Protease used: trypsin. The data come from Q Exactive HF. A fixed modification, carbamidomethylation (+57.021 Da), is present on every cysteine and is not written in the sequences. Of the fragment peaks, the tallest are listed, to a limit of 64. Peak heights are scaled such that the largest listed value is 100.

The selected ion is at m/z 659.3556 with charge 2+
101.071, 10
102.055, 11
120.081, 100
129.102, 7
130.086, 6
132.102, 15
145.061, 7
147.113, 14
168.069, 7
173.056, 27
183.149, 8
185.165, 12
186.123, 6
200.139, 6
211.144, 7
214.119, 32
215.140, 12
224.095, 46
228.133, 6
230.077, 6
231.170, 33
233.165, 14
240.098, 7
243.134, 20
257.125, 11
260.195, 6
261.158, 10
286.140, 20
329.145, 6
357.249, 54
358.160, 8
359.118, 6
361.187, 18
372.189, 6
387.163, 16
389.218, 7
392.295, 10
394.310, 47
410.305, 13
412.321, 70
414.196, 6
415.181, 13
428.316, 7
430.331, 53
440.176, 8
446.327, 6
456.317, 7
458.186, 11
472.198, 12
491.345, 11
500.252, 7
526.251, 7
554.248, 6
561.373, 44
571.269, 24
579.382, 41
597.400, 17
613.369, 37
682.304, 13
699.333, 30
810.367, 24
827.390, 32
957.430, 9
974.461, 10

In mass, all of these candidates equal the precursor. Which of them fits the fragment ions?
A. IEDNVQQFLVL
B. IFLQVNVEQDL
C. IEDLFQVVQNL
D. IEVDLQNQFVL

Final answer: A, IEDNVQQFLVL.

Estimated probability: 99%
Labelled peaks:
imm(F)	120.081
y2	231.170
b7	827.390
b6	699.333
b7-NH3	810.367
b5	571.269
b2	243.134
y1	132.102
b6-NH3	682.304
b4	472.198
a2	215.140
imm(E)	102.055
int(EDNV)	458.186
b8	974.461
imm(Q)	101.071
b8-NH3	957.430
b3	358.160
int(QFL)	389.218
int(DNV)	329.145
b5-NH3	554.248
int(EDN)	359.118